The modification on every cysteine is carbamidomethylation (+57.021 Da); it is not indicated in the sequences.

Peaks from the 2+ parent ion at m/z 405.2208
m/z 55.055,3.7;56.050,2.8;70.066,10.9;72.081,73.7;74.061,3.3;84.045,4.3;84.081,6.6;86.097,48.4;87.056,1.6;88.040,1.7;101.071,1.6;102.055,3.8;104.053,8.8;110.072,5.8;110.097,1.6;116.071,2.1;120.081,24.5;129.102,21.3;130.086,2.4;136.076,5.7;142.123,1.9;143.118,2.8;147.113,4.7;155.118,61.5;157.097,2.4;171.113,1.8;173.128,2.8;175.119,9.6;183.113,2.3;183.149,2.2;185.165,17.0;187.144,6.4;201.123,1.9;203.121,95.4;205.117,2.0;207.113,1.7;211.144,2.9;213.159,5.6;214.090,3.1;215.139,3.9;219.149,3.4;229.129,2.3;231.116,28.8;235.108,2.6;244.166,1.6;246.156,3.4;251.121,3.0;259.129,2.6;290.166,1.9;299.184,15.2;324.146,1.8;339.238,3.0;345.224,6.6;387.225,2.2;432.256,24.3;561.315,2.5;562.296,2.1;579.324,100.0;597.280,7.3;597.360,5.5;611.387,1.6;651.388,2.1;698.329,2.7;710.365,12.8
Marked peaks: 579.324: y5 | 203.121: a2 | 72.081: V immonium | 231.116: b2 | 120.081: F immonium | 710.365: y6 | 175.119: y1 | 104.053: M immonium | 143.118: int. VA-CO | 235.108: int. FS | 561.315: y5-H2O | 562.296: y5-NH3 | 290.166: y5++ | 171.113: int. VA | 207.113: int. FS-CO
Candidate peptides:
* VMVAFSR (confidence 60%)
Precursor neutral mass: 808.427 Da

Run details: Biological source: Cryptococcus neoformans VNI. Cells were broken by bead beating in lysis buffer and the cytoplasmic extract was cleaned on a concentrator gel. Proteins were reduced, alkylated and digested in-gel with trypsin. Label-free nanoLC-MS/MS was run on an EASY-nLC1000 with a Q Exactive HF. The sample: strain: clinical isolate 2807 (VNI); material: cytoplasmic protein extract of yeast cells; medium: minimal medium. Enzyme: trypsin. MS instrument: Q Exactive HF.